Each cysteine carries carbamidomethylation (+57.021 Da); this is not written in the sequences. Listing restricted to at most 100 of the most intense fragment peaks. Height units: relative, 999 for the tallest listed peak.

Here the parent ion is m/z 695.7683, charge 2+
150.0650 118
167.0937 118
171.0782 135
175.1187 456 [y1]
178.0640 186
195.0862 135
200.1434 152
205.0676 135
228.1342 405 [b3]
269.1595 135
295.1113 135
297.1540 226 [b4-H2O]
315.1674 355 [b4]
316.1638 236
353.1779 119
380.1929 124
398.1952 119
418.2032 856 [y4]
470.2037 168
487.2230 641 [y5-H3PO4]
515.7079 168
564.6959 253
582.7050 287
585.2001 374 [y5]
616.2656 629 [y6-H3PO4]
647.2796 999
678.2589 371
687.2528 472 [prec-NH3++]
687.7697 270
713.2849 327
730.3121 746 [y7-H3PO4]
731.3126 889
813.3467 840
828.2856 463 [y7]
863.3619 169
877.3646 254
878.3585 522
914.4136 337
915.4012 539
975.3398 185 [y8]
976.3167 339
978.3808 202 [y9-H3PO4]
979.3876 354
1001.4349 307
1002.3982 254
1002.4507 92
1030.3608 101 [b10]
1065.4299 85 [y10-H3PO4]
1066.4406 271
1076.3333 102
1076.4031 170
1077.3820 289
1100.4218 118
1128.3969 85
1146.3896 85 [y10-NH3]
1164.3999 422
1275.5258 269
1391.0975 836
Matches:
* GGLSTM(ox)NES(ph)GGER (confidence 0.99)
Elemental formula: C49H84N17O26PS
Calculated monoisotopic mass: 1389.5232 Da
Error: -0.8 ppm
Intensity explained: 34%
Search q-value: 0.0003
Stretches of unproven order: G1-L3, N7-E8, G11-E12

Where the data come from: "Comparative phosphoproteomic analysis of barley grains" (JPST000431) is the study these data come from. Recorded for this sample: organism: Hordeum vulgare; material: seed embryo; extract: phosphopeptide enrichment (HAMMOC). The digesting enzyme was trypsin. The experiment used TripleTOF 5600 as its mass spectrometer.